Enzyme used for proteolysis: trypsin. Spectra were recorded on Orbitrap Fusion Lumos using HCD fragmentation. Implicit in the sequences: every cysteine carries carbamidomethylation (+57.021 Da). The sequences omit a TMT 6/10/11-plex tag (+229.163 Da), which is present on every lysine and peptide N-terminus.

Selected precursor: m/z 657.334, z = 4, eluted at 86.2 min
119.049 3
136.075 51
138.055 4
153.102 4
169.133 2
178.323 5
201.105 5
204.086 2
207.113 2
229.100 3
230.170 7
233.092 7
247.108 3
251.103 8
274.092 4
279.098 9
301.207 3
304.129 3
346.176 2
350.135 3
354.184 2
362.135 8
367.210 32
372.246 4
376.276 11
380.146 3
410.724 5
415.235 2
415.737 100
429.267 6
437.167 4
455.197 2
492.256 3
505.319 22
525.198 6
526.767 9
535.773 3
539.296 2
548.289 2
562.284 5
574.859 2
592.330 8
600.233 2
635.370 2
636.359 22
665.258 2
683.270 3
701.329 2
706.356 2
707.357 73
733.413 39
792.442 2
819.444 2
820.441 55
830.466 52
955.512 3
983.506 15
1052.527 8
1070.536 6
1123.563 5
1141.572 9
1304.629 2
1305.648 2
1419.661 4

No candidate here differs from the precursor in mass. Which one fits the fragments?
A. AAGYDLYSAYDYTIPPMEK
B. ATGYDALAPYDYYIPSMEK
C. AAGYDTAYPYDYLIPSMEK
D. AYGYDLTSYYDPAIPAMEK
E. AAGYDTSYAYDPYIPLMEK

The answer is A. For the b and y ions, the match counts are 18 for A, 6 for B, 10 for C, 4 for D and 8 for E.

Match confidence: near certain, 99%
Matched peaks:
| m/z | ion |
|---|---|
| 136.075 | immonium Y |
| 201.105 | int PM-28 |
| 229.100 | int PM |
| 230.170 | intact tag |
| 233.092 | int YS-18 |
| 251.103 | int YS |
| 279.098 | int YD |
| 301.207 | b1 |
| 350.135 | int AYD |
| 362.135 | int DYT-18 |
| 367.210 | y4^2+ |
| 372.246 | b2 |
| 376.276 | y1 |
| 380.146 | int DYT |
| 415.737 | y5^2+ |
| 429.267 | b3 |
| 437.167 | int SAYD |
| 455.197 | int PPME |
| 505.319 | y2 |
| 592.330 | b4 |
| 636.359 | y3 |
| 707.357 | b5 |
| 733.413 | y4 |
| 792.442 | a6 |
| 820.441 | b6 |
| 830.466 | y5 |
| 955.512 | a7 |
| 983.506 | b7 |
| 1052.527 | b8-18 |
| 1070.536 | b8 |
| 1123.563 | b9-18 |
| 1141.572 | b9 |
| 1304.629 | b10 |
| 1419.661 | b11 |